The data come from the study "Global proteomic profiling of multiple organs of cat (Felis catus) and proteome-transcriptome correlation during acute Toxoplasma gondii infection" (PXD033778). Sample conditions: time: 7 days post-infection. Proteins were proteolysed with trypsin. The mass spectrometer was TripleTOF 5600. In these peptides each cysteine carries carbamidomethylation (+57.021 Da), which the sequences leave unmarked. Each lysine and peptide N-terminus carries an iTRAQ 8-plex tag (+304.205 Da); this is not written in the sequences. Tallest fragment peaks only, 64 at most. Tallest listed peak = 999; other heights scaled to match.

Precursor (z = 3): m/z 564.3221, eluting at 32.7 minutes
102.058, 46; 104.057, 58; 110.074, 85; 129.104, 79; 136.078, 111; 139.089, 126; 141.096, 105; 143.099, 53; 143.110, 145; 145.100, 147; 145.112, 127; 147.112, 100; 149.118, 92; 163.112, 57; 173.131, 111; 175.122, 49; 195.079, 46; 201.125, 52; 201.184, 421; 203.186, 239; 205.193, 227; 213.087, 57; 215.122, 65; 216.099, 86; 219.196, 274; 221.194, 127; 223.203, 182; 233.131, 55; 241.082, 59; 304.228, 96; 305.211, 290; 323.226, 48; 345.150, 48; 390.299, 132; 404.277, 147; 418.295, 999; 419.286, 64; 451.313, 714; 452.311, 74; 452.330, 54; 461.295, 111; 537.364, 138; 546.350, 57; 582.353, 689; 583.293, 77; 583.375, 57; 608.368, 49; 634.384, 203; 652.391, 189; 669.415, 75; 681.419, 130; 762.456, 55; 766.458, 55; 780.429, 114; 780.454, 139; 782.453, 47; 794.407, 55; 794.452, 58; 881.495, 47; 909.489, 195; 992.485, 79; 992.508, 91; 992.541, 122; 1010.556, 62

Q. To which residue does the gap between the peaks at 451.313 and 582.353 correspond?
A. Measured gap 131.040 versus residue mass 131.040: a match to methionine (M).

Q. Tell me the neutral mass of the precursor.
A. Evaluating 3 × (m/z − 1.00728) gives 1689.944 Da.

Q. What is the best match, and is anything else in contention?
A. LFSQETVMK 0.99

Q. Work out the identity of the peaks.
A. 305.211 is tag ion, 390.299 is a1, 418.295 is b1, 451.313 is y1, 537.364 is a2, 582.353 is y2, 634.384 is b3-H2O, 652.391 is b3, 681.419 is y3, 780.454 is b4, 881.495 is a5, 909.489 is b5, 992.541 is b6-H2O

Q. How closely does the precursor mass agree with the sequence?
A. The computed m/z is 564.3268; the error is therefore -8.3 ppm.